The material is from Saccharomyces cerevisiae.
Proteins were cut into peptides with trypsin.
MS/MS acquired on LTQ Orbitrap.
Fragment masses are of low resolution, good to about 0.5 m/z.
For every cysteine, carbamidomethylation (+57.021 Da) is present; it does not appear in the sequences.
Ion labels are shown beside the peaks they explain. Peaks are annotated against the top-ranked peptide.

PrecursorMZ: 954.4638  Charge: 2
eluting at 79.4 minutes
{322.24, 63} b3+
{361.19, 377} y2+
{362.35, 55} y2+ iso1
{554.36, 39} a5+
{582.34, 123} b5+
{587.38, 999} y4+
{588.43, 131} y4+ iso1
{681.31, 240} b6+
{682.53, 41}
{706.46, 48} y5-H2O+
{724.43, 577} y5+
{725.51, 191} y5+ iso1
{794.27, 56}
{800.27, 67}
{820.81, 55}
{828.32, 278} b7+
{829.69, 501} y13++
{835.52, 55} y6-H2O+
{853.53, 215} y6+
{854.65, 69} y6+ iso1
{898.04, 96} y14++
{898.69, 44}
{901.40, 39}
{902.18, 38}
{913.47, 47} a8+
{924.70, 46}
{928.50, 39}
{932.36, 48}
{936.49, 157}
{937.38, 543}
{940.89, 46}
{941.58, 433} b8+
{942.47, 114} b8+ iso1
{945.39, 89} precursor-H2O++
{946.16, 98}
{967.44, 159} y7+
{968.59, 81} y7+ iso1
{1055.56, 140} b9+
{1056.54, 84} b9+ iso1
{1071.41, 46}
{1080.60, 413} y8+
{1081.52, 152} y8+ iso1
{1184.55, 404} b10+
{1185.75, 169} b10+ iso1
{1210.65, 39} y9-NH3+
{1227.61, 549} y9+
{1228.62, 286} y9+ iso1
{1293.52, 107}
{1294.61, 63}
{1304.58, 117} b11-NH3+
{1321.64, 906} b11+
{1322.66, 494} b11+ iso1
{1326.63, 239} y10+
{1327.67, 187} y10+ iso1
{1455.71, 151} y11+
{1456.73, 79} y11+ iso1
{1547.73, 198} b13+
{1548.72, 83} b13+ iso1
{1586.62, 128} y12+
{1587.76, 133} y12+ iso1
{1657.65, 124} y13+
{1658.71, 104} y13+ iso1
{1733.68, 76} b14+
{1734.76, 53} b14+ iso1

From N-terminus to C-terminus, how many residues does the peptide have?
Residues: 15.

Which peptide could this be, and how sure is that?
1. LHAMEVFLNEHPEWR (firm, 99%)

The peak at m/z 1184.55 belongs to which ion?
m/z 1184.55, ion b10+, the first 10 residues (LHAMEVFLNE), charge 1+.

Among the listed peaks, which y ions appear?
y2, y4, y5, y6, y7, y8, y9, y10, y11, y12, y13 and y14.